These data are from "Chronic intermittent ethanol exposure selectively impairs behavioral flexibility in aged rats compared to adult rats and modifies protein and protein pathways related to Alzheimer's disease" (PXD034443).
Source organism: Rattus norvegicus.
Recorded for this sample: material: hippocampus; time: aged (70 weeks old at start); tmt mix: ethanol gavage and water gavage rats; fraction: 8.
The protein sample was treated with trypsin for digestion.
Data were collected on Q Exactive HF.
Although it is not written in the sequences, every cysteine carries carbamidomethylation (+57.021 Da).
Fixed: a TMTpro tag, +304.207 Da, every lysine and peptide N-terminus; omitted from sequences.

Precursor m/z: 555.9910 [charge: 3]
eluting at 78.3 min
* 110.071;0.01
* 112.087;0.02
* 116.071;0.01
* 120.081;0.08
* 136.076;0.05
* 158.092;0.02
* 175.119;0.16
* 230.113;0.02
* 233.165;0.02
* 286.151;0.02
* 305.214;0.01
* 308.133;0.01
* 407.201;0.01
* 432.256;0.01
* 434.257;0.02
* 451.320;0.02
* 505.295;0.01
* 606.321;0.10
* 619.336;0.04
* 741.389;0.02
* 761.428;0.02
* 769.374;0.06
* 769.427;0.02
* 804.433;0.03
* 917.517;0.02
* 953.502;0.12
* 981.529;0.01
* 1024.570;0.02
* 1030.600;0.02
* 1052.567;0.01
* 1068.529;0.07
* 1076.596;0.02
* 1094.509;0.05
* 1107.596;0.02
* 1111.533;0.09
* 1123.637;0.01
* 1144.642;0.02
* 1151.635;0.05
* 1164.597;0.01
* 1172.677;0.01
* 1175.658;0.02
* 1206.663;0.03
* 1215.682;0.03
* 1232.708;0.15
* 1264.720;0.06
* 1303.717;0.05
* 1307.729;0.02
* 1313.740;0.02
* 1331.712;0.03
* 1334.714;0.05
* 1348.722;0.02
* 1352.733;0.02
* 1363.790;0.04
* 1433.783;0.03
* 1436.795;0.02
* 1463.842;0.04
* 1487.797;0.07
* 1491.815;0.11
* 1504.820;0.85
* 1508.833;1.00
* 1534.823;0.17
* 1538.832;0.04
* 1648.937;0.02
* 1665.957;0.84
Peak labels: no assignments
Proposed sequence: no reliable match
Precursor neutral mass: 1664.951 Da